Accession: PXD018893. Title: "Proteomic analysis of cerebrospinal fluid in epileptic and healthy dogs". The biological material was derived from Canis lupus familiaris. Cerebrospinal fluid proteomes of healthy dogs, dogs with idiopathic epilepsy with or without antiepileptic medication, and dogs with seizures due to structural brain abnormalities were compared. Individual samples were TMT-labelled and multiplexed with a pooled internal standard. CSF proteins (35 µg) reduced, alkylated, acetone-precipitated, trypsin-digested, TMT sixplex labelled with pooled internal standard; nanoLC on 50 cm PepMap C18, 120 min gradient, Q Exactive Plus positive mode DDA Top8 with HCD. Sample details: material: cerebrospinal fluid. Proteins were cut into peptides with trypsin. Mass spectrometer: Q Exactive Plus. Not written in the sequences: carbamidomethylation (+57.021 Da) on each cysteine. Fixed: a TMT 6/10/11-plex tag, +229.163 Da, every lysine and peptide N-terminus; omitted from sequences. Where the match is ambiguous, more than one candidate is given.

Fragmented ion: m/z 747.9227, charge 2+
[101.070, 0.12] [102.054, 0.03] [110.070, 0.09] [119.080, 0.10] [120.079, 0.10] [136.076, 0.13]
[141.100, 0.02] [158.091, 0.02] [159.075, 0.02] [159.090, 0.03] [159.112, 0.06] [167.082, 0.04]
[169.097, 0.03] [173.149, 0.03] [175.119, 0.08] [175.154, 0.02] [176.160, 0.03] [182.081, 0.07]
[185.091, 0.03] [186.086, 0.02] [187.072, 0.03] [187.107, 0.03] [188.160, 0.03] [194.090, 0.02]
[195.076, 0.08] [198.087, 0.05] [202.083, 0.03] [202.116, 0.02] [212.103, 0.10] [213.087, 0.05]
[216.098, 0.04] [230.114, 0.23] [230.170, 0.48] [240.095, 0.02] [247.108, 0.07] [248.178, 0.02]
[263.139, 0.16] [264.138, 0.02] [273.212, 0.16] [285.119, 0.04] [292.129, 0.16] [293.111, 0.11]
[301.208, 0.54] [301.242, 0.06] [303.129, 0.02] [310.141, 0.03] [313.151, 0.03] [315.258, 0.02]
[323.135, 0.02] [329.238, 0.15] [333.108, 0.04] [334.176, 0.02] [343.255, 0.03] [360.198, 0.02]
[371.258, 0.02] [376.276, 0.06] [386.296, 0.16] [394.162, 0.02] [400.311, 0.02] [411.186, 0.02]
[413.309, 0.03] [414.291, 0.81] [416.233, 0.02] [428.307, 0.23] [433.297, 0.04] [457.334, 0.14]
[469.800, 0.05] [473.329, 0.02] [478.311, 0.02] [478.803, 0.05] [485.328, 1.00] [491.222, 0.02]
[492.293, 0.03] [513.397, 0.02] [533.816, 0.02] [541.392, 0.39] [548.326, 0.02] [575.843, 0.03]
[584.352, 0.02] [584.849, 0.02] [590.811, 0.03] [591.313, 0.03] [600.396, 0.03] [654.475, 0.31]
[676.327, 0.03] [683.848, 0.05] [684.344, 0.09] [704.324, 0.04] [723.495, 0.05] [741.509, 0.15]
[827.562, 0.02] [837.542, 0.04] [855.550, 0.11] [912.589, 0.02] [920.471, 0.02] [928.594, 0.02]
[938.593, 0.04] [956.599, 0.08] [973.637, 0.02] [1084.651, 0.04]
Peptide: VVLLSNTQTQY
Conf.: 99%
Precursor mass error: +1.1 ppm
Explained intensity: 34%
Bond coverage: 10 of 10
Order taken from the database: none
Ion assignments: intact tag 230.170, b3 541.392, b4 654.475, b2 428.307, y2-18 292.129, b5 741.509, b1 329.238, imm(Y) 136.076, imm(Q) 101.070, y2-17 293.111, b6 855.550, b7 956.599, y1 182.081, a1 301.242, b5-18 723.495, SNT-18 internal 285.119, b7-18 938.593, b6-18 837.542, b8 1084.651, y2 310.141, a2 400.311, y3-17 394.162, a3 513.397, y3 411.186, SNT internal 303.129